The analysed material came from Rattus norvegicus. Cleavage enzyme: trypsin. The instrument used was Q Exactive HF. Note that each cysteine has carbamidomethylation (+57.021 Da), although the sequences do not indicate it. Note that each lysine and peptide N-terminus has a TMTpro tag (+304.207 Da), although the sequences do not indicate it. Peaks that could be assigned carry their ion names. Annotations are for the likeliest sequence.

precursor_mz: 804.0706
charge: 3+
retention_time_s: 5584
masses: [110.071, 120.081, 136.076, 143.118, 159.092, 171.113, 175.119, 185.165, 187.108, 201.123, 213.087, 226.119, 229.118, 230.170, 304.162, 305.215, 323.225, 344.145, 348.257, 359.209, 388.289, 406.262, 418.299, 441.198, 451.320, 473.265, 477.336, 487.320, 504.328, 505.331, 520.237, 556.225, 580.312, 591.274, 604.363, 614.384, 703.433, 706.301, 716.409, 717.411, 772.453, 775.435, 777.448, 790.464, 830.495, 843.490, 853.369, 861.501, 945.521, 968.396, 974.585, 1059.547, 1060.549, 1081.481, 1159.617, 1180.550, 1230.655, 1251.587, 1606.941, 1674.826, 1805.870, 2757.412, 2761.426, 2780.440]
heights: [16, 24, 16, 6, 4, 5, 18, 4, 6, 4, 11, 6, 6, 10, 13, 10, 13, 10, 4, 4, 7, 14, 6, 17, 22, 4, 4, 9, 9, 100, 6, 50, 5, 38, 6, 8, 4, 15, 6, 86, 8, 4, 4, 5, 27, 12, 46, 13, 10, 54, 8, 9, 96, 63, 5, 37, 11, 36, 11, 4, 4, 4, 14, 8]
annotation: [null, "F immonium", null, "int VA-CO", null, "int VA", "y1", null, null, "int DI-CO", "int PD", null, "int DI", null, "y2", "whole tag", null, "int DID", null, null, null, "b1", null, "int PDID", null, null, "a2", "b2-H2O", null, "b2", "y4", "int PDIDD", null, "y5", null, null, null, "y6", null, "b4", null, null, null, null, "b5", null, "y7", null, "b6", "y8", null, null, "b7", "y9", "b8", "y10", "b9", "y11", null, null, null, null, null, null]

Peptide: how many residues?
19 residues in total.

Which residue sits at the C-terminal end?
Arginine (R)

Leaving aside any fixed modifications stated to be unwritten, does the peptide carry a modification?
No, none.

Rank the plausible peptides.
TVPDIDDVAVIDFDASEER, 99%

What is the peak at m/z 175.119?
That peak, m/z 175.119, is y1: the last residue (R), charge 1+.